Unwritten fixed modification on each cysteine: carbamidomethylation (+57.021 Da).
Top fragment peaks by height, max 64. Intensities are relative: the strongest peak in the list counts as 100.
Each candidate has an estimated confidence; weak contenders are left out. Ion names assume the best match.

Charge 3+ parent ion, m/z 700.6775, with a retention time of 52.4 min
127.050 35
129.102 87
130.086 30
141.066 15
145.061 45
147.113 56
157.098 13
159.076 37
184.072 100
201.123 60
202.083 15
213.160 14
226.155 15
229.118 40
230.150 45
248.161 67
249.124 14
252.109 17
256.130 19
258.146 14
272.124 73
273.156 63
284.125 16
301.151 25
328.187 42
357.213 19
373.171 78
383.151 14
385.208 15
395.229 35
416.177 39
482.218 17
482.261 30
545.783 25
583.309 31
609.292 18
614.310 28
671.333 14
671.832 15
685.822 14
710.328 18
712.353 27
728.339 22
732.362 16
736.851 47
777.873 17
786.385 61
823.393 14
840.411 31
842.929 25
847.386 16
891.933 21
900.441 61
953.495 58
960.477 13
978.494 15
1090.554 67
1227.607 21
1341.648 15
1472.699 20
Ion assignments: 129.10 is y1-H2O+, 130.09 is y1-NH3+, 145.06 is b1+, 147.11 is y1+, 157.10 is internal GV, 184.07 is b2-H2O+, 201.12 is internal DI-CO, 202.08 is b2+, 213.16 is internal IV, 229.12 is internal DI, 230.15 is y2-H2O+, 248.16 is y2+, 249.12 is internal FT, 252.11 is internal NH, 272.12 is internal GVD, 273.16 is a3+, 301.15 is b3+, 328.19 is internal VDI, 383.15 is internal MNH, 385.21 is internal GVDI, 395.23 is y3+, 416.18 is b4+, 482.22 is internal VMNH, 482.26 is y4+, 545.78 is y9++, 583.31 is y5+, 614.31 is y10++, 671.33 is y11++, 671.83 is y11++ isotope, 712.35 is y6+, 728.34 is y12-NH3++, 736.85 is y12++, 777.87 is y13-NH3++, 786.39 is y13++, 840.41 is y7+, 842.93 is y14++, 891.93 is y15-NH3++, 900.44 is y15++, 953.50 is y8+, 978.49 is y17++, 1090.55 is y9+, 1227.61 is y10+, 1341.65 is y11+, 1472.70 is y12+
Matches:
#1 [Carbamyl]-TGVDIVMNHHLQETSFTK: 99%
Modifications: carbamylation on the N-terminus
Precursor mass error: +0.0 ppm
Protein match: Translationally-controlled tumor protein (TPT1, P13693)
Residues the ladder does not order: none

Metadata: Origin (species): Homo sapiens. Sample details: clinical group: histologically normal; time: adult; material: CD4+ T cells; extract: basic reversed-phase peptide fractionation; method: basic reversed-phase fractionation, LTQ Orbitrap Elite; fraction: 12. Fragmented by HCD.